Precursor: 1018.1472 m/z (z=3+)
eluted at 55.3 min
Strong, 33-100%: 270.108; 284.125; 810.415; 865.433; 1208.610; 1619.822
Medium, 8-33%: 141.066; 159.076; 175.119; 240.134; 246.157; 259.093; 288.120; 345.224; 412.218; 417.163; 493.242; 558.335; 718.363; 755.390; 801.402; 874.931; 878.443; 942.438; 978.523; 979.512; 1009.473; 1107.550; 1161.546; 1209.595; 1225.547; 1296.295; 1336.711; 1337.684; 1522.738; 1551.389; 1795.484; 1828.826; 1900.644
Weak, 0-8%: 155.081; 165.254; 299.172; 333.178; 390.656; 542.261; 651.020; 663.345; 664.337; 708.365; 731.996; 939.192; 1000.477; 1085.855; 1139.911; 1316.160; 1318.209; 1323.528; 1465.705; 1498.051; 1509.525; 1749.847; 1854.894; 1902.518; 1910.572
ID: (carb)-NQEEKWKGMEEPGEKTELFC(cam)QALAR with an M+1 precursor
P(correct): 0.65
Next best: (carb)-N(deam)QEEKWKGMEEPGEKTELFC(cam)QALAR 0.10; (carb)-NQ(deam)EEKWKGMEEPGEKTELFC(cam)QALAR 0.10
Neutral mass: 3051.420 Da (M+1 peak)
Annotated peaks for the leading candidate: {"810.42": "y14^2", "1208.61": "y10", "1619.82": "y14", "284.13": "int(EPG)", "865.43": "y7", "978.52": "y8", "1336.71": "y11", "412.22": "int(PGEK)", "1107.55": "y9", "801.40": "y14-H2O^2", "718.36": "y6", "259.09": "int(EE)", "246.16": "y2", "558.34": "y5", "175.12": "y1", "874.93": "y15^2", "155.08": "int(PG)"}

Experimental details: Biological source: Homo sapiens. Experimental condition: clinical group: histologically normal; time: adult; material: testis; extract: basic reversed-phase peptide fractionation; method: basic reversed-phase fractionation, LTQ Orbitrap Elite; fraction: 06. The method of fragmentation was HCD.